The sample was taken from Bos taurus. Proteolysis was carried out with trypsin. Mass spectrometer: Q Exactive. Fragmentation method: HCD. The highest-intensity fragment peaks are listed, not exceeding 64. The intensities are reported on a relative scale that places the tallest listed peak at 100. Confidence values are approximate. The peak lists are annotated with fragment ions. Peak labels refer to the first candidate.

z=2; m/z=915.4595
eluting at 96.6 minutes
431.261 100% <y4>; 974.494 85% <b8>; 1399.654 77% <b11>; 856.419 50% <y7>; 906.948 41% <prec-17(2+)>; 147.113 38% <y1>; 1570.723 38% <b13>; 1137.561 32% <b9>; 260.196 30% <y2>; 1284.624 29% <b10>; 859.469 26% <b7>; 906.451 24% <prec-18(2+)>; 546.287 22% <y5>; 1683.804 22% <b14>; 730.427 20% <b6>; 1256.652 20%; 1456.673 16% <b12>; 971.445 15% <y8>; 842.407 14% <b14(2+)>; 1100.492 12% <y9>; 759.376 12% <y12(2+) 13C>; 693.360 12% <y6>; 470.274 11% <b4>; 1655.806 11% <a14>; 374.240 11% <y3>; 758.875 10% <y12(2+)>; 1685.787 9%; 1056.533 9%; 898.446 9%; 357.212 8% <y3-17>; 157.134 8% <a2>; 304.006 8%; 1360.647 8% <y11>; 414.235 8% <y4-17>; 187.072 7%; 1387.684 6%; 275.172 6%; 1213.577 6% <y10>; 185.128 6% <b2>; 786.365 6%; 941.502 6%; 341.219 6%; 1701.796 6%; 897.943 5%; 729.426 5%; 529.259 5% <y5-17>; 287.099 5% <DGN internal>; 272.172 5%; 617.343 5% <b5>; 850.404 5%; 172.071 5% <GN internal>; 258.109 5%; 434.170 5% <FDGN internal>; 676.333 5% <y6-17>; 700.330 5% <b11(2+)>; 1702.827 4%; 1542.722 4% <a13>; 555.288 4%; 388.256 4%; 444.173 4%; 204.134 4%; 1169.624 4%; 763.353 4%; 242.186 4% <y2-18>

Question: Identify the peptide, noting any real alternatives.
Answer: ALERFLEDYFDGNLK (confidence 99%)

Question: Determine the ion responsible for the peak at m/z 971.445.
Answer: Assignment for m/z 971.445: y8, i.e. the last 8 residues (DYFDGNLK), charge 1+.

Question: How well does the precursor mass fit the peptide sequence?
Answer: Taking 915.4571 as the calculated m/z, the error equals +2.7 ppm.

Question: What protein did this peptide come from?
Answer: Protein disulfide-isomerase A3 (PDIA3, P38657), residues 348 to 362.